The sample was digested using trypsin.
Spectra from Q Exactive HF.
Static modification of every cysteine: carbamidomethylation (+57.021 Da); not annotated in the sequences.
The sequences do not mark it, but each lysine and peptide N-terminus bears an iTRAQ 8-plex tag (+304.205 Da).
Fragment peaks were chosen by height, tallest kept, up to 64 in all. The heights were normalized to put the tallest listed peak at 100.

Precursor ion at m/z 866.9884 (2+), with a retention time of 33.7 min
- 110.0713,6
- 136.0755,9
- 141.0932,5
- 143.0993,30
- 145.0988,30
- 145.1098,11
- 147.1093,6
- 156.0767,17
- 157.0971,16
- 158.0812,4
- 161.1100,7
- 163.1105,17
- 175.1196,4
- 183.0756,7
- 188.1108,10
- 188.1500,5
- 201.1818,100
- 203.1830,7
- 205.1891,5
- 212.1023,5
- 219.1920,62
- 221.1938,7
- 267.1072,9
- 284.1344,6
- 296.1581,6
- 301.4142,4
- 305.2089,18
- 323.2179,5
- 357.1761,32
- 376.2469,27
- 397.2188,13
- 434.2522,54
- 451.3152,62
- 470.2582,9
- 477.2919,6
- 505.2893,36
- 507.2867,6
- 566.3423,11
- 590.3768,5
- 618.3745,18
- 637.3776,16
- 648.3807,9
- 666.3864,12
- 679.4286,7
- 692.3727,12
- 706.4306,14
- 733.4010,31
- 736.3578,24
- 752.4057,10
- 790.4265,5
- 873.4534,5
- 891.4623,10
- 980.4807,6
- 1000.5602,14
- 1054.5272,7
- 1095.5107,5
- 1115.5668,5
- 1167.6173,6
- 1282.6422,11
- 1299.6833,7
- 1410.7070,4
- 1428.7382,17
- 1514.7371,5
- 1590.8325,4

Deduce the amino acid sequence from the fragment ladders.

Given a precursor m/z of 866.9884 and a charge of 2+, the neutral mass equals 1731.962 Da.

For the y series, read from the C-terminus and start from water plus a proton (19.018):
y1 451.3152: +432.2974 = K(+304.21)
y2 566.3423: +115.0271 = D
y3 679.4286: +113.0863 = L/I
y? 1000.5602: +321.1316 = a gap of unknown composition
From the final y ion to the full peptide (MH+): 732.41 = a gap of unknown composition

The b-ion series, read from the N-terminus, with a start of 1.007 (one proton):
b1 434.2522: +433.2449 = E with the terminal +304.21
b2 505.2893: +71.0371 = A
b3 618.3745: +113.0852 = L/I
b4 733.4010: +115.0265 = D
b5 790.4265: +57.0255 = G
b6 891.4623: +101.0358 = T
b7 1054.5272: +163.0649 = Y
b8 1167.6173: +113.0901 = L/I
b9 1282.6422: +115.0249 = D
Gap between the last b ion and the whole peptide (MH+, less water): 432.32 = K(+304.21)

Sequence matched: EAIDGTYIDK (theoretical mass 1731.950 Da). The masses do not tell L from I, so that choice is not read from the ladders.

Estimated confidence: 90%
Annotation: 451.3152 -> y1; 566.3423 -> y2; 679.4286 -> y3; 1000.5602 -> y6; 1115.5668 -> y7; 434.2522 -> b1; 505.2893 -> b2; 618.3745 -> b3; 733.4010 -> b4; 790.4265 -> b5; 891.4623 -> b6; 1054.5272 -> b7; 1167.6173 -> b8; 1282.6422 -> b9; 873.4534 -> b6-H2O; 477.2919 -> a2; 590.3768 -> a3; 357.1761 -> internal AIDG; 136.0755 -> Y immonium; 305.2089 -> tag ion